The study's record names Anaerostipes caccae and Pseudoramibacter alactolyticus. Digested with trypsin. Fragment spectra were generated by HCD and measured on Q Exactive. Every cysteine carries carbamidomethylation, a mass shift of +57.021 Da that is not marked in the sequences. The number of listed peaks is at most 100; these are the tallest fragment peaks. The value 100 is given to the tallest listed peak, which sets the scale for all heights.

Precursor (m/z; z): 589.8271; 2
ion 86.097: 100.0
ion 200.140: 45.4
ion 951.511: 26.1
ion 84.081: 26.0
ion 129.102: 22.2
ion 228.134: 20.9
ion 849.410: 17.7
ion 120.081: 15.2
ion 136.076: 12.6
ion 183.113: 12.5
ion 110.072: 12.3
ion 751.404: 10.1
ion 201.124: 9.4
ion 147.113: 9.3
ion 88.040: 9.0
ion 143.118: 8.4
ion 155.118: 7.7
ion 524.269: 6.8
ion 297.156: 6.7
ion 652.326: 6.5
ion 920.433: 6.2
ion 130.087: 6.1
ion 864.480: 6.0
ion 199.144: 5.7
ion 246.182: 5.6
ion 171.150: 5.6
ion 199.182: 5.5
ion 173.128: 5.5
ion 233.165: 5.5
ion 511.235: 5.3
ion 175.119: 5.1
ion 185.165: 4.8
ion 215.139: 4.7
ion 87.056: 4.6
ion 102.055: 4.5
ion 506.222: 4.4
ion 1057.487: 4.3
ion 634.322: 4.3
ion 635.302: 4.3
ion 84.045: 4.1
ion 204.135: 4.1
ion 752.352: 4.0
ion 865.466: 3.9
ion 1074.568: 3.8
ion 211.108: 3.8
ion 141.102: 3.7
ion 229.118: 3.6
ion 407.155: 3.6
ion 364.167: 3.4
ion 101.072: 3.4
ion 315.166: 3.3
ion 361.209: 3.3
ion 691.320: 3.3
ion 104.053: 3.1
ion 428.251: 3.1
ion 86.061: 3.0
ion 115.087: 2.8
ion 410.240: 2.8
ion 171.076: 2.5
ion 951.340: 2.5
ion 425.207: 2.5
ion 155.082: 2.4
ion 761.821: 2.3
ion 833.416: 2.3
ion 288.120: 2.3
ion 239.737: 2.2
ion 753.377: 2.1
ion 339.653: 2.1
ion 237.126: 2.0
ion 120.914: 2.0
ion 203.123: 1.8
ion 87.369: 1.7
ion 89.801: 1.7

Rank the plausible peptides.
{"NLSLVQYDVK": "99%"}

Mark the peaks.
86.097 imm(L/I), 200.140 a2, 951.511 y8, 84.081 imm(K-NH3), 129.102 y1-H2O, 228.134 b2, 136.076 imm(Y), 183.113 int(LS-H2O), 751.404 y6, 201.124 int(LS), 147.113 y1, 88.040 imm(D), 524.269 y4, 297.156 b3-H2O, 652.326 y5, 130.087 y1-NH3, 864.480 y7, 246.182 y2, 173.128 int(LS-CO), 87.056 a1, 506.222 int(VQYD), 634.322 y5-H2O, 635.302 y5-NH3, 84.045 imm(Q-NH3), 211.108 b2-NH3, 407.155 int(QYD), 101.072 imm(Q), 315.166 b3, 361.209 y3, 428.251 b4, 410.240 b4-H2O

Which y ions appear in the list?
y1, y2, y3, y4, y5, y6, y7 and y8.

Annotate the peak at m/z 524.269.
m/z 524.269 is y4: the last 4 residues (YDVK), charge 1+.

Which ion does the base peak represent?
The annotation at m/z 86.097 is imm(L/I), which stands for the immonium ion of leucine or isoleucine.

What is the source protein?
Lipoprotein (ANACAC_01032, B0MBL1, Anaerostipes caccae), residues 211 to 220.